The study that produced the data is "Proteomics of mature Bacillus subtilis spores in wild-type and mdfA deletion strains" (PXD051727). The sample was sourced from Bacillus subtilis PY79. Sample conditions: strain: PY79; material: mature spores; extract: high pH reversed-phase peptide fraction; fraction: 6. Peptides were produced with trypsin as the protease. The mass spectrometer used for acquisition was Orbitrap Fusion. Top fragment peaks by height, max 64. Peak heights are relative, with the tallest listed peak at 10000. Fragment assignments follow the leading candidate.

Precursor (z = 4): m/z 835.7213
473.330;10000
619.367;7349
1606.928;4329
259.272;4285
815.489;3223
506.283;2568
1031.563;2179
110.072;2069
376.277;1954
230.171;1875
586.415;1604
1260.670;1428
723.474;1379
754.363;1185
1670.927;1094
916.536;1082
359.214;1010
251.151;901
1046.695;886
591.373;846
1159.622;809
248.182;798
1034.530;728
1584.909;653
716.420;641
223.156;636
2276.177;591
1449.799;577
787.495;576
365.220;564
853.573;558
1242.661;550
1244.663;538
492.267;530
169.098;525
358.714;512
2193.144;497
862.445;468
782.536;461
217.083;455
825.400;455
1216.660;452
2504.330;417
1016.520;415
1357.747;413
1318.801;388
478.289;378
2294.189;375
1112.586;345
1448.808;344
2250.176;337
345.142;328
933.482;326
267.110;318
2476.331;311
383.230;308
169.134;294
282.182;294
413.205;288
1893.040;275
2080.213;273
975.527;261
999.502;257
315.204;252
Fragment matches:
y1 376.277
y2 473.330
y3 586.415
y4 723.474
y7 1046.695
y10 1318.801
y12 1584.909
y17 2080.213
b1 359.214
b2 506.283
b3 619.367
b4 716.420
b5 815.489
b6 916.536
b7 1031.563
b8 1159.622
b9 1260.670
b15 1893.040
b18 2193.144
b19 2294.189
b21 2504.330
b9-H2O 1242.661
b19-H2O 2276.177
a2 478.289
a3 591.373
a5 787.495
a21 2476.331
internal-PA 169.098
internal-TD 217.083
internal-LH-CO 223.156
internal-LH 251.151
internal-HE 267.110
internal-PAL 282.182
internal-TDQ 345.142
internal-TPAL 383.230
internal-PVTD 413.205
imm H 110.072
cleaved tag 230.171
Candidates:
1) [TMT6plex]-EFLPVTDQTPALTLHEGNTPLIHLPK[TMT6plex] - confident
Modifications: a TMT 6/10/11-plex tag on the N-terminus and a TMT 6/10/11-plex tag on K26
Elemental formula: C148[13C]8H249N35[15N]2O43
Theoretical neutral mass: 3338.8644 Da
Mass error: -2.5 ppm
Matched intensity: 71%
Bonds covered: 19 of 25
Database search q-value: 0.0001
Source protein: Threonine synthase (thrC, P04990)
Protein positions: 11-36